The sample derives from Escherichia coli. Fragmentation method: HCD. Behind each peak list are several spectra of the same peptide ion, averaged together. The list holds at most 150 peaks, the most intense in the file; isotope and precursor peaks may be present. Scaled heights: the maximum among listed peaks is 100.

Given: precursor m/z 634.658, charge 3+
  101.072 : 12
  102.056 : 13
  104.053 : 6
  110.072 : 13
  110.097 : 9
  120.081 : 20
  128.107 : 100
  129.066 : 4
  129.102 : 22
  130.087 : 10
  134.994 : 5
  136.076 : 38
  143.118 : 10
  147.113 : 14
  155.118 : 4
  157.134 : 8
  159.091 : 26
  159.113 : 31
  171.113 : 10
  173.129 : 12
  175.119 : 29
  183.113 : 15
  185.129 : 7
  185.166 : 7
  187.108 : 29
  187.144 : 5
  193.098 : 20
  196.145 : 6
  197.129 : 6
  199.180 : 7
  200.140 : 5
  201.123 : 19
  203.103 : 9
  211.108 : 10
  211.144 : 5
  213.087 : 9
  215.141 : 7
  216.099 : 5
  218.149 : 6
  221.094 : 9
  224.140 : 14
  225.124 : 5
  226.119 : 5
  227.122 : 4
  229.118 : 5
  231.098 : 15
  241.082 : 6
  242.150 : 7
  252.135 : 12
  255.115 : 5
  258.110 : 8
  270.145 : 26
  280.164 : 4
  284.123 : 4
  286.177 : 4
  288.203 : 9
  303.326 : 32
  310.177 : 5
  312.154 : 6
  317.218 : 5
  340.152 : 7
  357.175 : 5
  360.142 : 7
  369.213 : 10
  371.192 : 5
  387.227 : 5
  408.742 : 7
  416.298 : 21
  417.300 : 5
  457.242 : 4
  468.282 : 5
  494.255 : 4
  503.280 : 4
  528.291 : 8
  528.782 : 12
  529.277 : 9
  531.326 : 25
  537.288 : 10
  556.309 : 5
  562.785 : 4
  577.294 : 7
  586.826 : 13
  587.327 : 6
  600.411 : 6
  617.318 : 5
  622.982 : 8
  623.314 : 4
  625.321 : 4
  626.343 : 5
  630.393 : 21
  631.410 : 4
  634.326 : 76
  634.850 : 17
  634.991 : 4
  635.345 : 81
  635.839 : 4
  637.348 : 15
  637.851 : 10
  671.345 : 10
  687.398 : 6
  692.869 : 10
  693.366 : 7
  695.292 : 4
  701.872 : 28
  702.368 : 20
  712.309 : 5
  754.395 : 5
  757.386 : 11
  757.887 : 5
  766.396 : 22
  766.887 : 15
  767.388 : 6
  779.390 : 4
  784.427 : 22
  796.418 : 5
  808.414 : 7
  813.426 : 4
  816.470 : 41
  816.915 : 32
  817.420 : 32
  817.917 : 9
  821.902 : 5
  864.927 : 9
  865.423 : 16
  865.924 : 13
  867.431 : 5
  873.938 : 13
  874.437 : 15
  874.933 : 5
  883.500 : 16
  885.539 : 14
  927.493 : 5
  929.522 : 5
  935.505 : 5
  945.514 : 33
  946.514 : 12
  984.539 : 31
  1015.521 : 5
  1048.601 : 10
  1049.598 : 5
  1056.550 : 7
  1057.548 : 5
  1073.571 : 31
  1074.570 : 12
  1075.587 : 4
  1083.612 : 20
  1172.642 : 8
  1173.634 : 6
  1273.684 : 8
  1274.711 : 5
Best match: (ac)-LNTEETVQEWVDKIR, 99%
Calculated mass: 1900.9531 Da | Bonds covered: 14 of 14 | Species: Escherichia coli
Annotated peaks: 101.07 immonium Q, 102.06 immonium E, 128.11 a1, 159.09 immonium W, 173.13 int. TV-CO, 175.12 y1, 183.11 int. TV-H2O, 200.14 y3-NH3 2+, 201.12 int. TV, 203.10 int. TE-CO, 213.09 int. TE-H2O, 216.10 int. NT, 231.10 int. TE, 242.15 a2, 252.14 b2-H2O, 258.11 int. QE, 270.15 b2, 288.20 y2, 357.18 int. VQE, 360.14 int. TEE, 371.19 b3, 408.74 y6 2+, 416.30 y3, 417.30 y3 13C, 528.29 y8-H2O 2+, 528.78 y8-NH3 2+, 529.28 int. WVDK, 531.33 y4, 537.29 y8 2+, 586.83 y9 2+, 587.33 y9 2+ 13C, 630.39 y5, 637.35 y10 2+, 637.85 y10 2+ 13C, 692.87 y11-H2O 2+, 693.37 y11-H2O 2+ 13C, 701.87 y11 2+, 702.37 y11 2+ 13C, 712.31 b6-H2O, 757.39 y12-H2O 2+, 757.89 y12-H2O 2+ 13C, 766.40 y12 2+, 766.89 y12 2+ 13C, 767.39 y12 2+ 13C2, 816.47 y6, 816.92 y13 2+, 817.42 y13 2+ 13C, 817.92 y13 2+ 13C2, 864.93 y14-H2O 2+, 865.42 y14-NH3 2+, 865.92 y14-NH3 2+ 13C, 873.94 y14 2+, 874.44 y14 2+ 13C, 874.93 y14 2+ 13C2, 945.51 y7, 946.51 y7 13C, 1056.55 y8-NH3, 1057.55 y8-NH3 13C, 1073.57 y8, 1074.57 y8 13C, 1075.59 y8 13C2, 1172.64 y9, 1173.63 y9 13C, 1273.68 y10